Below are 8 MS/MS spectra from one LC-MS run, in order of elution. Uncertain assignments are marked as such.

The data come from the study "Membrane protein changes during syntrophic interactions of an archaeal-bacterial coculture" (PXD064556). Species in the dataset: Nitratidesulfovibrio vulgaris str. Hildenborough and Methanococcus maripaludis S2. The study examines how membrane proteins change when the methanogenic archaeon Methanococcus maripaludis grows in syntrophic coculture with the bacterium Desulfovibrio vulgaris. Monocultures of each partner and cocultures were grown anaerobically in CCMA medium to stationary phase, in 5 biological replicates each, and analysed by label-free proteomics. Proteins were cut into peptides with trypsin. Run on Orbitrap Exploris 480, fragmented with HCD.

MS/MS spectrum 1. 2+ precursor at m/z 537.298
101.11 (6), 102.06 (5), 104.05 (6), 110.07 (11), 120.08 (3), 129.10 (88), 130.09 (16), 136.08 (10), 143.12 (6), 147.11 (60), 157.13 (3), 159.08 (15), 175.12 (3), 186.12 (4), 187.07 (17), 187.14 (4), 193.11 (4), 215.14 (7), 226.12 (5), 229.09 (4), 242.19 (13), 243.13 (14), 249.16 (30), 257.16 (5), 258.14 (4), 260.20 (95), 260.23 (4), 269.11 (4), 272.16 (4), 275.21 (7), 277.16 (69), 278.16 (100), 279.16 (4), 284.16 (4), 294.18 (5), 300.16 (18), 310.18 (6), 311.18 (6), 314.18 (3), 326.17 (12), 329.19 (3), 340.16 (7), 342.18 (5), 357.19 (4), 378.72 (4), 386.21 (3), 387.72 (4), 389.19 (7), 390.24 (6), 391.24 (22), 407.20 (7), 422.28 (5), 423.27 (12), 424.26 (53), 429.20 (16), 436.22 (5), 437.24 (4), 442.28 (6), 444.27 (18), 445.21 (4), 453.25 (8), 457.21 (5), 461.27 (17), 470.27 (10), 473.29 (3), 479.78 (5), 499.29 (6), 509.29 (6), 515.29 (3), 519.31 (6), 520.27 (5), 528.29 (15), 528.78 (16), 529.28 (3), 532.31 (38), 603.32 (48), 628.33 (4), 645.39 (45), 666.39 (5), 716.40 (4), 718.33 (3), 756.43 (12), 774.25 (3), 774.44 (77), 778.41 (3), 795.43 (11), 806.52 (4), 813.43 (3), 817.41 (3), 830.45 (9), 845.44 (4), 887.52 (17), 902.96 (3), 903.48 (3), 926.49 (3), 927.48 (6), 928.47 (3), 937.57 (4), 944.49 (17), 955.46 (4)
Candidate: KNNIPVEMK selected as M+1 0.99
Peak assignments:
| m/z | ion |
|---|---|
| 147.11 | y1 +K |
| 278.16 | y2 +M |
| 407.20 | y3 +E |
| 603.32 | y5 +PV |
| 716.40 | y6 +I |
| 830.45 | y7 +N |
| 944.49 | y8 +N |
| 357.19 | b3 +KNN |
| 470.27 | b4 +I |
| 284.16 | b5++ +P |
| 666.39 | b6 +V |
| 795.43 | b7 +E |
| 926.49 | b8 +M |
| 129.10 | y1-H2O |
| 130.09 | y1-NH3 |
| 389.19 | y3-H2O |
| 813.43 | y7-NH3 |
| 226.12 | b2-NH3 |
| 340.16 | b3-NH3 |
| 453.25 | b4-NH3 |
| 778.41 | b7-NH3 |
| 101.11 | a1 |
| 329.19 | a3 |
| 442.28 | a4 |
| 528.29 | parent-NH3++ |
| 326.17 | internal PVE |
| 342.18 | internal NNI |
| 457.21 | internal PVEM |
| 102.06 | imm. E |
| 104.05 | imm. M |
| 528.78 | parent-NH3++ isotope |

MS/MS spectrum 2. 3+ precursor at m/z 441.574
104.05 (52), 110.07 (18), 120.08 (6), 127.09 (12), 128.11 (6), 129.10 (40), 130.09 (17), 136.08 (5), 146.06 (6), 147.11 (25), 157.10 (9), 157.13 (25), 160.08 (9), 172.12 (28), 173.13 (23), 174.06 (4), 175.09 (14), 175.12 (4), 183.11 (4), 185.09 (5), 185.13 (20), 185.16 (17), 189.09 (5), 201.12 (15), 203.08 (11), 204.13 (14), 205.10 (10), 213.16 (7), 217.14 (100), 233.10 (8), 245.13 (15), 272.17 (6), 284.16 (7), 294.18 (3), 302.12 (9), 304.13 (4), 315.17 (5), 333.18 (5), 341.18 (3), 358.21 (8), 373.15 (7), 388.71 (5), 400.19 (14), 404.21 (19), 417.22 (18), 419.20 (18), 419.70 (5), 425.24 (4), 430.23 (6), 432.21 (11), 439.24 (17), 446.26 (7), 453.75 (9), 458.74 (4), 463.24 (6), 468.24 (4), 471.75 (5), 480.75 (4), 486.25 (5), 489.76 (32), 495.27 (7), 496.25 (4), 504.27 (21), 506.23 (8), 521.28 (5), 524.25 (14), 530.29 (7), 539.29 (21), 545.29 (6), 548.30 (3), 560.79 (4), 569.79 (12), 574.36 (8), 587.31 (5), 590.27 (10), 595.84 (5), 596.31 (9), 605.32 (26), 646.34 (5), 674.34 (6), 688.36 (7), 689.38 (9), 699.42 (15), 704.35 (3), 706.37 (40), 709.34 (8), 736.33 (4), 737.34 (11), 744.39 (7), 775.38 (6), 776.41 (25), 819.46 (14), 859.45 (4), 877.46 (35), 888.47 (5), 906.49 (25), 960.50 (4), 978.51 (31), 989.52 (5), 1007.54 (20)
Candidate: MIVTTSDKIEGK selected as M+1 0.99
Peak assignments:
| m/z | ion |
|---|---|
| 147.11 | y1 +K |
| 204.13 | y2 +G |
| 333.18 | y3 +E |
| 446.26 | y4 +I |
| 689.38 | y6 +DK |
| 776.41 | y7 +S |
| 388.71 | y7++ |
| 877.46 | y8 +T |
| 439.24 | y8++ |
| 978.51 | y9 +T |
| 489.76 | y9++ |
| 539.29 | y10++ +V |
| 595.84 | y11++ +I |
| 245.13 | b2 +MI |
| 495.27 | b9++ |
| 129.10 | y1-H2O |
| 130.09 | y1-NH3 |
| 315.17 | y3-H2O |
| 859.45 | y8-H2O |
| 430.23 | y8-H2O++ |
| 960.50 | y9-H2O |
| 480.75 | y9-H2O++ |
| 530.29 | y10-H2O++ |
| 217.14 | a2 |
| 432.21 | internal TSDK |
| 104.05 | imm. M |

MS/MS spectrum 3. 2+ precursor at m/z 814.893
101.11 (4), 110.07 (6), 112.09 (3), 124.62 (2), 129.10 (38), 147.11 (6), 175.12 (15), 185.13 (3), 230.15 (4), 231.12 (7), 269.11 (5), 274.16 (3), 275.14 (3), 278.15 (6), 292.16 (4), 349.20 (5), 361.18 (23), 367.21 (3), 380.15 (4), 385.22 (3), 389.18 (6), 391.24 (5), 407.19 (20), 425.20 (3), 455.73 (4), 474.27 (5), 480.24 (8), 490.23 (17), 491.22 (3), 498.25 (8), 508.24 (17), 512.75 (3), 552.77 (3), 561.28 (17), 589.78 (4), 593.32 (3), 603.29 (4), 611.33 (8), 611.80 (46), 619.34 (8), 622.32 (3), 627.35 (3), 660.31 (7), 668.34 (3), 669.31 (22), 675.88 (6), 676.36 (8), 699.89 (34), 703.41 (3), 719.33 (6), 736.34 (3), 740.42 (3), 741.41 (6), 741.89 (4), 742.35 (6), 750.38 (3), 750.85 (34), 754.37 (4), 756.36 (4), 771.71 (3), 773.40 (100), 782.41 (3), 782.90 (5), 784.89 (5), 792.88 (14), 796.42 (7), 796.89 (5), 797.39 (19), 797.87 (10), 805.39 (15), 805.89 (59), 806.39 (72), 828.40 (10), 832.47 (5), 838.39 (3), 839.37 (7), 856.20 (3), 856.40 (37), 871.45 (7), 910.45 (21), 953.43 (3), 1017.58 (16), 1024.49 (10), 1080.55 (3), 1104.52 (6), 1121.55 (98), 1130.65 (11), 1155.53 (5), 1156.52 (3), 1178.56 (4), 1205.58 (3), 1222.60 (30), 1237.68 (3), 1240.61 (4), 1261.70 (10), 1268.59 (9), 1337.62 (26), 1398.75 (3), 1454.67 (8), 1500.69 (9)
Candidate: KYDTPNHPW[Oxidation]IGER 0.65 / KYDTPNHP[Oxidation]WIGER 0.05
Localization is not certain.
Peak assignments (first sequence):
| m/z | ion |
|---|---|
| 175.12 | y1 +R |
| 361.18 | y3 +GE |
| 474.27 | y4 +I |
| 773.40 | y6 +PW[Oxidation] |
| 910.45 | y7 +H |
| 455.73 | y7++ |
| 1024.49 | y8 +N |
| 512.75 | y8++ |
| 1121.55 | y9 +P |
| 561.28 | y9++ |
| 1222.60 | y10 +T |
| 611.80 | y10++ |
| 1337.62 | y11 +D |
| 669.31 | y11++ |
| 1500.69 | y12 +Y |
| 750.85 | y12++ |
| 292.16 | b2 +KY |
| 407.19 | b3 +D |
| 508.24 | b4 +T |
| 856.40 | b7 +PNH |
| 1155.53 | b9 +PW[Oxidation] |
| 1268.59 | b10 +I |
| 1454.67 | b12 +GE |
| 756.36 | y6-NH3 |
| 1104.52 | y9-NH3 |
| 552.77 | y9-NH3++ |
| 1205.58 | y10-NH3 |
| 603.29 | y10-NH3++ |
| 660.31 | y11-H2O++ |
| 274.16 | b2-H2O |
| 275.14 | b2-NH3 |
| 389.18 | b3-H2O |
| 490.23 | b4-H2O |
| 491.22 | b4-NH3 |
| 838.39 | b7-H2O |
| 839.37 | b7-NH3 |
| 101.11 | a1 |
| 480.24 | a4 |
| 828.40 | a7 |
| 805.89 | parent-H2O++ |
| 806.39 | parent-NH3++ |
| 380.15 | internal YDT |
| 110.07 | imm. H |
| 112.09 | imm. R-NH3 |

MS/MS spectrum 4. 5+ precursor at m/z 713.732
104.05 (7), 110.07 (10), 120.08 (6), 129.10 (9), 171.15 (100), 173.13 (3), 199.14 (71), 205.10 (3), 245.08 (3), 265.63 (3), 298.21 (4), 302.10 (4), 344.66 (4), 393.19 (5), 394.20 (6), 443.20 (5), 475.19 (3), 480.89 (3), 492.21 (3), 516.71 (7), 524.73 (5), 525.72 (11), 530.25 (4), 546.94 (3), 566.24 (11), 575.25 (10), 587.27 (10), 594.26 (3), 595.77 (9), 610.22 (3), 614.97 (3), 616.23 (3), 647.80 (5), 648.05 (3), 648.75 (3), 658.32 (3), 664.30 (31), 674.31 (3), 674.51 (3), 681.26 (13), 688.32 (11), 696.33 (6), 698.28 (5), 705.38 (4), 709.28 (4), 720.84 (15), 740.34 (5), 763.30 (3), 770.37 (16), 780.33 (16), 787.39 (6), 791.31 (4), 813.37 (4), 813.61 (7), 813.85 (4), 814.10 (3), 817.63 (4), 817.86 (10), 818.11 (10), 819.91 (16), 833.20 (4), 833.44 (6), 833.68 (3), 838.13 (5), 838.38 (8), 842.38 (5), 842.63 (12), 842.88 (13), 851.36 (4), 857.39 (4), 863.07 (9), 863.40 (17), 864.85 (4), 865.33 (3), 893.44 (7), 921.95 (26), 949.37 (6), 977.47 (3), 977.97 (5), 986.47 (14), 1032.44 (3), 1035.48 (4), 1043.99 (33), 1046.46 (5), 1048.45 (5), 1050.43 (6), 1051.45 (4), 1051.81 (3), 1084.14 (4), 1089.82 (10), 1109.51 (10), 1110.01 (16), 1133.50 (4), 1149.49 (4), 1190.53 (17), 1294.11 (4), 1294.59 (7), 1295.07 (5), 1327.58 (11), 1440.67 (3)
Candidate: VVVNGNADHAPGN[Deamidated]TMDEGFVVIHGSSGDVTGHSMR 0.60 / VVVN[Deamidated]GNADHAPGNTMDEGFVVIHGSSGDVTGHSMR 0.15 / VVVNGNADHAPGNTMDEGFVVIHGSSGDVTGHSMR selected as M+1 0.10
Peak assignments (first sequence):
| m/z | ion |
|---|---|
| 393.19 | y3 +SMR |
| 530.25 | y4 +H |
| 265.63 | y4++ |
| 587.27 | y5 +G |
| 688.32 | y6 +T |
| 344.66 | y6++ |
| 787.39 | y7 +V |
| 394.20 | y7++ |
| 1046.46 | y10 +SGD |
| 1133.50 | y11 +S |
| 1190.53 | y12 +G |
| 595.77 | y12++ |
| 1327.58 | y13 +H |
| 664.30 | y13++ |
| 443.20 | y13+++ |
| 1440.67 | y14 +I |
| 720.84 | y14++ |
| 480.89 | y14+++ |
| 770.37 | y15++ +V |
| 819.91 | y16++ +V |
| 546.94 | y16+++ |
| 893.44 | y17++ +F |
| 921.95 | y18++ +G |
| 614.97 | y18+++ |
| 986.47 | y19++ +E |
| 1043.99 | y20++ +D |
| 696.33 | y20+++ |
| 1109.51 | y21++ +M |
| 863.40 | y25+++ |
| 1051.81 | y31+++ |
| 1089.82 | y32+++ +N |
| 199.14 | b2 +VV |
| 298.21 | b3 +V |
| 977.97 | y19-NH3++ |
| 1035.48 | y20-NH3++ |
| 171.15 | a2 |
| 245.08 | internal DE |
| 302.10 | internal DEG |
| 104.05 | imm. M |
| 110.07 | imm. H |
| 120.08 | imm. F |
| 1110.01 | y21++ isotope |

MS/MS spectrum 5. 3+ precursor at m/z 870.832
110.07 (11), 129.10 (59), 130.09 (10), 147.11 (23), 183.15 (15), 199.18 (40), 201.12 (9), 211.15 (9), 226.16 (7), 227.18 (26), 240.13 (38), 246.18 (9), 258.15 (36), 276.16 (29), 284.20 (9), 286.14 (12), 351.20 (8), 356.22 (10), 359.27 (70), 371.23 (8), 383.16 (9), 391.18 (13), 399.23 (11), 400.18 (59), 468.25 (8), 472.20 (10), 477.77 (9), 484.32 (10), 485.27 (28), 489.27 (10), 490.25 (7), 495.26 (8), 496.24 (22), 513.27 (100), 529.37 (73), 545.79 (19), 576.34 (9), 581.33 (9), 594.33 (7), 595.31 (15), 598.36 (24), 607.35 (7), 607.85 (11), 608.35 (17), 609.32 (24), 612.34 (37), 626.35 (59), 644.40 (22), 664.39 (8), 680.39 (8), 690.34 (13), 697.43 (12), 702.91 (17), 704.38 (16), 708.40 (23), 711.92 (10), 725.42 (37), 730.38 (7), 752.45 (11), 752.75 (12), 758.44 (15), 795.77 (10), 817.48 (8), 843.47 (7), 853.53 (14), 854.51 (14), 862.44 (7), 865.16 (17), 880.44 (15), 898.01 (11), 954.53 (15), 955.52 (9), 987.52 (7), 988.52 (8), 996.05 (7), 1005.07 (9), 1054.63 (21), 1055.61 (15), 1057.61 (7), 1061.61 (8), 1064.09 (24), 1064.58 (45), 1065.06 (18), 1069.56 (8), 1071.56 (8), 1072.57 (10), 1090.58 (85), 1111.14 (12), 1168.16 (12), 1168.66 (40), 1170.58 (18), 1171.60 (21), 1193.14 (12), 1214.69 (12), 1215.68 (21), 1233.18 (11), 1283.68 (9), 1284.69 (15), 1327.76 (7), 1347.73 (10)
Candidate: LIEKPKFEEVIITDHITLVDEK selected as M+1 0.90
Peak assignments:
| m/z | ion |
|---|---|
| 147.11 | y1 +K |
| 276.16 | y2 +E |
| 391.18 | y3 +D |
| 490.25 | y4 +V |
| 704.38 | y6 +TL |
| 817.48 | y7 +I |
| 954.53 | y8 +H |
| 477.77 | y8++ |
| 1069.56 | y9 +D |
| 1170.58 | y10 +T |
| 1283.68 | y11 +I |
| 227.18 | b2 +LI |
| 356.22 | b3 +E |
| 484.32 | b4 +K |
| 607.35 | b10++ |
| 129.10 | y1-H2O |
| 130.09 | y1-NH3 |
| 258.15 | y2-H2O |
| 711.92 | b12-NH3++ |
| 199.18 | a2 |
| 110.07 | imm. H |
| 607.85 | b10++ isotope |
| 1284.69 | y11 isotope |

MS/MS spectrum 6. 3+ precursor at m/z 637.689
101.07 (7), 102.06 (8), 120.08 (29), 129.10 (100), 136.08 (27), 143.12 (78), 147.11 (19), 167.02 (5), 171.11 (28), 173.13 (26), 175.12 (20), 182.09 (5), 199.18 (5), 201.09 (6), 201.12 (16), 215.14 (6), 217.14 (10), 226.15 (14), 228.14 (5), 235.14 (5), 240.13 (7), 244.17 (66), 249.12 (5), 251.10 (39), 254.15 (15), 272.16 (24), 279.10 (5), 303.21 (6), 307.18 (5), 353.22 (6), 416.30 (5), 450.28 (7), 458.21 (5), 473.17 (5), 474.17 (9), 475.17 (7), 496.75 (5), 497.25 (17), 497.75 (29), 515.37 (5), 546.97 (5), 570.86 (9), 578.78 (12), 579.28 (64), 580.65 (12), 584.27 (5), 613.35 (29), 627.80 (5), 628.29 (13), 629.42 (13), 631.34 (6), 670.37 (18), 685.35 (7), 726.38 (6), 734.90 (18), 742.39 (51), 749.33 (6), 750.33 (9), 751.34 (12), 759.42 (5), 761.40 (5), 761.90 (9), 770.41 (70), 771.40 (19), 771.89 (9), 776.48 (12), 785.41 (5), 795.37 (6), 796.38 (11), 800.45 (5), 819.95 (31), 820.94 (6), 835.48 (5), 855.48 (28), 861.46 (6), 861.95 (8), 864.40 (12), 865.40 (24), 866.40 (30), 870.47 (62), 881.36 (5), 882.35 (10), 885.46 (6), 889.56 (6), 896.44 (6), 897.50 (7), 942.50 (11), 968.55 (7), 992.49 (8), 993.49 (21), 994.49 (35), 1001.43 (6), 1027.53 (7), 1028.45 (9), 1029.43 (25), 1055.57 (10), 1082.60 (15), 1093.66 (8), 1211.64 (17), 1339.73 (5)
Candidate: GITVAEKENLLEYFKR selected as M+1 0.99
Peak assignments:
| m/z | ion |
|---|---|
| 175.12 | y1 +R |
| 303.21 | y2 +K |
| 450.28 | y3 +F |
| 613.35 | y4 +Y |
| 307.18 | y4++ |
| 742.39 | y5 +E |
| 855.48 | y6 +L |
| 968.55 | y7 +L |
| 1082.60 | y8 +N |
| 1211.64 | y9 +E |
| 1339.73 | y10 +K |
| 670.37 | y10++ |
| 734.90 | y11++ +E |
| 770.41 | y12++ +A |
| 819.95 | y13++ +V |
| 546.97 | y13+++ |
| 870.47 | y14++ +T |
| 580.65 | y14+++ |
| 171.11 | b2 +GI |
| 272.16 | b3 +T |
| 942.50 | b9 |
| 1055.57 | b10 +L |
| 726.38 | y11-NH3++ |
| 761.40 | y12-H2O++ |
| 761.90 | y12-NH3++ |
| 861.46 | y14-H2O++ |
| 861.95 | y14-NH3++ |
| 254.15 | b3-H2O |
| 353.22 | b4-H2O |
| 143.12 | a2 |
| 244.17 | a3 |
| 173.13 | internal TV-CO |
| 201.09 | internal AE |
| 201.12 | internal TV |
| 215.14 | internal IT |
| 228.14 | internal NL |
| 102.06 | imm. E |
| 120.08 | imm. F |
| 136.08 | imm. Y |

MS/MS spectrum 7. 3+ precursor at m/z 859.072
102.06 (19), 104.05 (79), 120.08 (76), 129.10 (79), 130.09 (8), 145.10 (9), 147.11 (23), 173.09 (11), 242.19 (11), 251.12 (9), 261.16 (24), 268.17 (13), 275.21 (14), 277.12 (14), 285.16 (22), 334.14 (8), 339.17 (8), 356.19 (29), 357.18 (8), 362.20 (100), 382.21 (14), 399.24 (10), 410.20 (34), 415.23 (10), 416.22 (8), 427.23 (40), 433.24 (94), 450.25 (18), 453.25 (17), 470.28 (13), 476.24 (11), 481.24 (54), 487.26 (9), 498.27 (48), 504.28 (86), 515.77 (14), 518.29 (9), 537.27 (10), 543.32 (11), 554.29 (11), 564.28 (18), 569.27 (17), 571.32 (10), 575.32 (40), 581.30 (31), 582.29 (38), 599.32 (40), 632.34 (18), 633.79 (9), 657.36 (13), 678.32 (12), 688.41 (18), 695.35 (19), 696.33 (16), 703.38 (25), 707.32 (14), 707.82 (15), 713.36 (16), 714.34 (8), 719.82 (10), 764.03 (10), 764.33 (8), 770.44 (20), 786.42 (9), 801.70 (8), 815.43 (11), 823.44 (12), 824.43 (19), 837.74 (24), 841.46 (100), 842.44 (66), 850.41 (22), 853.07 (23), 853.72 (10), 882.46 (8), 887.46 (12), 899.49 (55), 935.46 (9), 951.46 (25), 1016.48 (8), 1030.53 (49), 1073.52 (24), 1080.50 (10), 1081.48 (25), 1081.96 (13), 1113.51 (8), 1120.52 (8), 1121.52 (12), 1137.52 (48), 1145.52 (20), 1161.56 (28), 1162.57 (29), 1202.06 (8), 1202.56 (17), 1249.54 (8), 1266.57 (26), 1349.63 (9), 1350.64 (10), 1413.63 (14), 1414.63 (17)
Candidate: ATLKENLEMMFEGETM[Oxidation]ANNEKK selected as M+1 0.99
Peak assignments:
| m/z | ion |
|---|---|
| 147.11 | y1 +K |
| 275.21 | y2 +K |
| 518.29 | y4 +NE |
| 632.34 | y5 +N |
| 703.38 | y6 +A |
| 850.41 | y7 +M[Oxidation] |
| 951.46 | y8 +T |
| 476.24 | y8++ |
| 1080.50 | y9 +E |
| 1137.52 | y10 +G |
| 569.27 | y10++ |
| 1266.57 | y11 +E |
| 633.79 | y11++ |
| 1413.63 | y12 +F |
| 707.32 | y12++ |
| 173.09 | b2 +AT |
| 543.32 | b5 +LKE |
| 657.36 | b6 +N |
| 770.44 | b7 +L |
| 899.49 | b8 +E |
| 450.25 | b8++ |
| 1030.53 | b9 +M |
| 515.77 | b9++ |
| 1161.56 | b10 +M |
| 129.10 | y1-H2O |
| 130.09 | y1-NH3 |
| 786.42 | y7-CH4SO |
| 887.46 | y8-CH4SO |
| 1073.52 | y10-CH4SO |
| 537.27 | y10-CH4SO++ |
| 1202.56 | y11-CH4SO |
| 1249.54 | y11-NH3 |
| 764.33 | y13-NH3++ |
| 268.17 | b3-H2O |
| 882.46 | b8-NH3 |
| 145.10 | a2 |
| 334.14 | internal FEG |
| 339.17 | internal ENL-H2O |
| 357.18 | internal ENL |
| 102.06 | imm. E |
| 104.05 | imm. M |
| 120.08 | imm. F |
| 707.82 | y12++ isotope |
| 1162.57 | b10 isotope |
| 1414.63 | y12 isotope |

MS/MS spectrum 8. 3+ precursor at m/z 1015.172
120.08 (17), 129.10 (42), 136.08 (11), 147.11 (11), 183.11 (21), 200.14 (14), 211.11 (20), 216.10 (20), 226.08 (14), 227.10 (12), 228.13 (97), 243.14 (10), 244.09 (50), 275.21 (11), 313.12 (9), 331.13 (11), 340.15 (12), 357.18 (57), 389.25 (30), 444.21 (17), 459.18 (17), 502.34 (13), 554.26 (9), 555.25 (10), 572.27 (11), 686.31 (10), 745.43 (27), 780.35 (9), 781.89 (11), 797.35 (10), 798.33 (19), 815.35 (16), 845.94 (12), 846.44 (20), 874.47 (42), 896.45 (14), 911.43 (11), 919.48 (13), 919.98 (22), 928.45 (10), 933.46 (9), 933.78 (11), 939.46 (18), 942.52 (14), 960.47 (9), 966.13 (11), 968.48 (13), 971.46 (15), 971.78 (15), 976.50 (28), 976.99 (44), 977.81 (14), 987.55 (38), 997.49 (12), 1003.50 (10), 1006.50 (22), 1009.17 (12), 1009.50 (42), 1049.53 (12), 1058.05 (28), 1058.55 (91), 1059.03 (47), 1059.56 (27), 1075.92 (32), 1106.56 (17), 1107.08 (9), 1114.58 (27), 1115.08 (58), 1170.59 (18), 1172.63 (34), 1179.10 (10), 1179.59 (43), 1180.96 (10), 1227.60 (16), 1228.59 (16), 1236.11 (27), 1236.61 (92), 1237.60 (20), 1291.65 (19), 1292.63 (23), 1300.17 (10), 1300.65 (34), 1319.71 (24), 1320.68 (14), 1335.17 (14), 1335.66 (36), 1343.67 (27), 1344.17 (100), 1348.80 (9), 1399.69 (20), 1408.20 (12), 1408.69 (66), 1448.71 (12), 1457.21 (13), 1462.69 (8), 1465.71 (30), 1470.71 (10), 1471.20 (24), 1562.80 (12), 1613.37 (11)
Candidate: INESQNELYN[Deamidated]FKNEFNALENEINKK 0.55 / INESQNELYNFKNEFNALENEINKK selected as M+1 0.30
A deamidated peptide is hard to tell from a heavier isotope of the unmodified one.
Peak assignments (first sequence):
| m/z | ion |
|---|---|
| 147.11 | y1 +K |
| 275.21 | y2 +K |
| 389.25 | y3 +N |
| 502.34 | y4 +I |
| 745.43 | y6 +NE |
| 874.47 | y7 +E |
| 987.55 | y8 +L |
| 1172.63 | y10 +NA |
| 1319.71 | y11 +F |
| 1562.80 | y13 +NE |
| 781.89 | y13++ |
| 845.94 | y14++ +K |
| 919.48 | y15++ +F |
| 976.99 | y16++ +N[Deamidated] |
| 1115.08 | y18++ +LY |
| 1179.59 | y19++ +E |
| 1236.61 | y20++ +N |
| 1300.65 | y21++ +Q |
| 1344.17 | y22++ +S |
| 1408.69 | y23++ +E |
| 1465.71 | y24++ +N |
| 228.13 | b2 +IN |
| 357.18 | b3 +E |
| 444.21 | b4 +S |
| 572.27 | b5 +Q |
| 686.31 | b6 +N |
| 815.35 | b7 +E |
| 928.45 | b8 +L |
| 129.10 | y1-H2O |
| 968.48 | y16-NH3++ |
| 1049.53 | y17-H2O++ |
| 1106.56 | y18-NH3++ |
| 1170.59 | y19-H2O++ |
| 1227.60 | y20-H2O++ |
| 1291.65 | y21-H2O++ |
| 1335.17 | y22-H2O++ |
| 1335.66 | y22-NH3++ |
| 1399.69 | y23-H2O++ |
| 1457.21 | y24-NH3++ |
| 211.11 | b2-NH3 |
| 340.15 | b3-NH3 |
| 554.26 | b5-H2O |
| 555.25 | b5-NH3 |
| 797.35 | b7-H2O |
| 798.33 | b7-NH3 |
| 911.43 | b8-NH3 |
| 200.14 | a2 |
| 1009.17 | parent-H2O+++ |
| 1009.50 | parent-NH3+++ |
| 216.10 | internal SQ |
| 226.08 | internal NE-H2O |
| 243.14 | internal KN |
| 244.09 | internal NE |
| 313.12 | internal NES-H2O |
| 331.13 | internal NES |
| 459.18 | internal NESQ |
| 120.08 | imm. F |
| 136.08 | imm. Y |
| 846.44 | y14++ isotope |
| 919.98 | y15++ isotope |